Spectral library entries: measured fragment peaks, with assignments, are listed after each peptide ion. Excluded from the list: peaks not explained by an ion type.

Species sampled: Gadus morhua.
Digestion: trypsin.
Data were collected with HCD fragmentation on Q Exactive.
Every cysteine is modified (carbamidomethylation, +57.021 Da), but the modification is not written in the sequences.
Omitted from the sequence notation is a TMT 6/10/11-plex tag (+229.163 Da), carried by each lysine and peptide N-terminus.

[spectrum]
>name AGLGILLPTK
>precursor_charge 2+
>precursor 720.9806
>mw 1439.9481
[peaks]
230.170 [999] = whole tag; 273.212 [92] = a1
301.207 [154] = b1; 358.228 [170] = b2
376.275 [570] = y1; 443.317 [140] = a3
471.312 [190] = b3; 477.323 [98] = y2
528.334 [359] = b4; 574.376 [966] = y3
613.423 [169] = a5; 641.417 [421] = b5
687.460 [260] = y4; 754.501 [565] = b6
800.543 [170] = y5; 867.586 [385] = b7
970.649 [104] = y7
Chance of being right: 0.99

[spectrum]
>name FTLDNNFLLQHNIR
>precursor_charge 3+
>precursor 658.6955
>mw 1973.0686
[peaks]
110.072 [188] = imm H; 120.081 [999] = imm F
175.119 [195] = y1; 230.170 [463] = whole tag
252.109 [72] = int HN; 325.672 [62] = y5-NH3++
377.238 [132] = b1; 402.245 [135] = y3
478.286 [307] = b2; 522.278 [91] = y4-NH3
539.305 [366] = y4; 591.370 [262] = b3
650.336 [99] = y5-NH3; 667.363 [386] = y5
706.397 [545] = b4; 780.447 [579] = y6
820.439 [411] = b5; 893.531 [338] = y7
906.486 [124] = a6; 917.455 [80] = b6-NH3
934.482 [549] = b6; 1040.598 [69] = y8
1081.551 [114] = b7
Chance of being right: 0.99

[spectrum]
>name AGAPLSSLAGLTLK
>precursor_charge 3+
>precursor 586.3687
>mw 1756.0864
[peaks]
230.170 [464] = whole tag; 376.276 [999] = y1
401.270 [49] = a3; 429.266 [495] = b3
489.360 [354] = y2; 590.408 [413] = y3
611.411 [165] = a5; 639.403 [188] = b5
703.492 [70] = y4; 708.425 [145] = b6-H2O
726.435 [98] = b6; 760.513 [251] = y5
795.457 [372] = b7-H2O; 813.467 [308] = b7
831.551 [96] = y6; 1054.611 [65] = b10
Chance of being right: 0.99

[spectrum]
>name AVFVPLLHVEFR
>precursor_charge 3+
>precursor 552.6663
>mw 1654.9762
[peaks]
110.072 [426] = imm H; 120.081 [464] = imm F
158.092 [46] = y1-NH3; 175.119 [142] = y1
183.149 [134] = int PL-CO; 209.140 [95] = int HV-CO
211.144 [115] = int PL; 230.170 [215] = whole tag
237.135 [96] = int HV; 251.150 [99] = int LH
273.212 [43] = a1; 301.207 [150] = b1
305.161 [57] = y2-NH3; 322.187 [317] = y2
344.182 [181] = y5++; 348.166 [50] = int HVE-H2O
350.219 [37] = int LHV; 364.234 [31] = int LLH
366.177 [27] = int HVE; 372.281 [72] = a2
400.276 [506] = b2; 400.724 [32] = y6++
451.230 [129] = y3; 461.287 [28] = int PLLH
519.349 [131] = a3; 547.344 [999] = b3
550.299 [353] = y4; 618.418 [106] = a4
646.413 [906] = b4; 670.330 [34] = y5-NH3
687.358 [435] = y5; 743.465 [36] = b5
800.442 [280] = y6; 828.556 [35] = a6
856.550 [154] = b6; 913.526 [118] = y7
969.634 [47] = b7; 1010.579 [230] = y8
Chance of being right: 0.99

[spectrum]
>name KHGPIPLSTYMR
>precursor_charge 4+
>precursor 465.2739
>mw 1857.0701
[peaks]
110.071 [388] = imm H; 136.075 [147] = imm Y
158.092 [49] = y1-NH3; 175.119 [199] = y1
230.170 [369] = whole tag; 242.166 [88] = b2+++
261.174 [109] = b3+++; 289.132 [84] = y2-NH3
293.524 [59] = b4+++; 294.217 [65] = b1++
306.159 [57] = y2; 362.746 [201] = b2++
391.257 [999] = b3++; 439.783 [186] = b4++
452.194 [47] = y3-NH3; 469.222 [116] = y3
496.325 [819] = b5++; 570.269 [135] = y4
587.427 [47] = b1; 657.301 [542] = y5
752.376 [45] = y6-H2O; 770.385 [207] = y6
867.438 [180] = y7
Chance of being right: 0.99

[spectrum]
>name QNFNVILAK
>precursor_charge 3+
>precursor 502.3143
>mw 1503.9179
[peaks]
120.081 [586] = imm F; 230.170 [999] = whole tag
358.229 [138] = b1; 376.276 [742] = y1
447.313 [651] = y2; 472.272 [434] = b2
560.397 [742] = y3; 591.345 [89] = a3
619.340 [270] = b3; 673.481 [165] = y4
705.388 [107] = a4; 733.384 [972] = b4
804.457 [177] = a5; 832.452 [375] = b5
Chance of being right: 0.99